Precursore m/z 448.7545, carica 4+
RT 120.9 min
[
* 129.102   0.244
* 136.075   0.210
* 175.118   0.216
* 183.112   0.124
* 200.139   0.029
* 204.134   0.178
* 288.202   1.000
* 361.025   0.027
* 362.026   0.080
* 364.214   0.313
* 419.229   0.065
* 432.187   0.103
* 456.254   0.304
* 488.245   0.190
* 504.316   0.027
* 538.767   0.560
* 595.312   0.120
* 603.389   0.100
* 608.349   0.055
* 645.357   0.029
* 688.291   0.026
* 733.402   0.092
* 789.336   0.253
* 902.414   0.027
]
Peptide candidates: {"LKYVVITSVDRDDLR": 0.90}
Modified residues: none | Molecular formula: C79H134N22O25 | Theoretical neutral mass: 1790.9890 Da | Precursor error: -0.1 ppm | Cleavages seen: 6 of 14 | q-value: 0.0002 | Protein's organism: Pseudomonas putida
Matched peaks: 136.075 imm Y, 175.118 y1, 288.202 y2, 488.245 y8++, 504.316 b4, 538.767 y9++, 595.312 y10++, 603.389 b5

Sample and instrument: The sample was obtained from Pseudomonas putida KT2440. Recorded for this sample: strain: PaW85 (KT2440 isogenic); material: whole cells; genotype: truA deletion; medium: M9 glucose + casamino acids; time: mid-log phase. Digest: trypsin. The spectra were recorded on LTQ Orbitrap XL.